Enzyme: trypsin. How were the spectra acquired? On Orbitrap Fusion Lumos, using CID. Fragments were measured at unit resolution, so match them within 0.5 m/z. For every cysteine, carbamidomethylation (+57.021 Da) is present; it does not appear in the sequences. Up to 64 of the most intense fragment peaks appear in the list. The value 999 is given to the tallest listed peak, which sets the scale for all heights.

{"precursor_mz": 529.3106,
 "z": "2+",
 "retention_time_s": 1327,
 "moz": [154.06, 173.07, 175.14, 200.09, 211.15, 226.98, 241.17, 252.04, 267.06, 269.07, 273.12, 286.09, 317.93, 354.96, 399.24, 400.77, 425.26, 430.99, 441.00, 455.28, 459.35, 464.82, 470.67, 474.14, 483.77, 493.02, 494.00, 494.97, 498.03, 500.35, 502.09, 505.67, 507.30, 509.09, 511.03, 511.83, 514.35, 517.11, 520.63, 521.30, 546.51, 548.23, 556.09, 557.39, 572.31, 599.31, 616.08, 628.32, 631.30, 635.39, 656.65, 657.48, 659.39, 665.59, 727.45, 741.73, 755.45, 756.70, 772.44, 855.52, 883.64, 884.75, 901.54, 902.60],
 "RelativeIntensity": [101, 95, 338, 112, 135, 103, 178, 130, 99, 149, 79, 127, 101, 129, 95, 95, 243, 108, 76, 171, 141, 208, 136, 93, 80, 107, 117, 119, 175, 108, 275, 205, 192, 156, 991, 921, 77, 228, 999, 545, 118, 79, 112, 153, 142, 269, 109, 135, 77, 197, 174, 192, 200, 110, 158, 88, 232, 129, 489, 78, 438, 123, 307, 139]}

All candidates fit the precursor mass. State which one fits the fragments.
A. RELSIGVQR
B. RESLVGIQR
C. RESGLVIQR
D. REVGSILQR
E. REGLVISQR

Candidate A.

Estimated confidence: 99%
What each peak is: y1 at 175.14, b2-NH3 at 269.07, b2 at 286.09, b3 at 399.24, y4 at 459.35, precursor-H2O 2+ at 520.63, y5 at 572.31, b5 at 599.31, y6 at 659.39, b7 at 755.45, y7 at 772.44, a8 at 855.52, b8 at 883.64, b8 M+1 at 884.75, y8 at 901.54, y8 M+1 at 902.60